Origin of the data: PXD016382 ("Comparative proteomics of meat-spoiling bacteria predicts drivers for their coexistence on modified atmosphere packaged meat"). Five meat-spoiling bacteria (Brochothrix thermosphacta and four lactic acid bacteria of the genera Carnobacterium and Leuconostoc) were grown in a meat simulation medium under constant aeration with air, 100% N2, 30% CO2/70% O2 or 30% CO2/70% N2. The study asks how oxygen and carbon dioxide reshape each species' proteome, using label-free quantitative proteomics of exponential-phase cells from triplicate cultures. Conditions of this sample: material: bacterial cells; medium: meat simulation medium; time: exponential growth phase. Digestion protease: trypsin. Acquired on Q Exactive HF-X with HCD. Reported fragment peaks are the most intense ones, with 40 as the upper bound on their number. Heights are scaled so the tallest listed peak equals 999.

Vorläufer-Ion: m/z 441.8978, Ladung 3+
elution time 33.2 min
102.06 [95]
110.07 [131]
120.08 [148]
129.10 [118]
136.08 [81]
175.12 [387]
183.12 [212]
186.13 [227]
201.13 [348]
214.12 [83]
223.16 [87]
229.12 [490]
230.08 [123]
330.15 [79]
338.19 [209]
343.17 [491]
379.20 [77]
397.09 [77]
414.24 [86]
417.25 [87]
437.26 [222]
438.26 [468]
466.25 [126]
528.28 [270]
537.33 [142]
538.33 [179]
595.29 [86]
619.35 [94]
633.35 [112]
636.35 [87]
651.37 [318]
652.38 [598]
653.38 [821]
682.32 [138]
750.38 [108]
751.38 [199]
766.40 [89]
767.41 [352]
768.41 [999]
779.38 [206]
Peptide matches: {"KGDQFETTIER": "probable"}
Modifications: none
Formula: C56H90N16O21
Bond coverage: 4 of 10
Observed mass: 1322.672 Da
Fragment matches:
120.08,immonium F
175.12,y1
186.13,b2
417.25,y3
619.35,y5